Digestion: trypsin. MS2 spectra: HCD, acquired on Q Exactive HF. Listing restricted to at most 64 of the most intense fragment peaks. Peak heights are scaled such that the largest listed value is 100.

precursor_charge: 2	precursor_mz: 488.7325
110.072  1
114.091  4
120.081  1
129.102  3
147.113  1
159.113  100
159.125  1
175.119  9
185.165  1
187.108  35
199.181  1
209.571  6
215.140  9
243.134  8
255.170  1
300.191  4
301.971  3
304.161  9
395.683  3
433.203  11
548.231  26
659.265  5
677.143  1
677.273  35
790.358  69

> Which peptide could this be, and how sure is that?
SVLEDEER
Assignment confidence: very high, 99%

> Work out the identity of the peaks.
{"a2": 159.11, "y6": 790.36, "y5": 677.27, "b2": 187.11, "y4": 548.23, "y3": 433.20, "int LE-CO": 215.14, "y1": 175.12, "y2": 304.16, "int LE": 243.13, "y5-H2O": 659.27, "b3": 300.19, "y6(2+)": 395.68}

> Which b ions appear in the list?
b2 and b3.

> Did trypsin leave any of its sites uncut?
It has none.

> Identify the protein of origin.
Probable fructokinase-1 (At2g31390, Q9SID0), residues 280 to 287.

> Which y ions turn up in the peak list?
y1, y2, y3, y4, y5 and y6.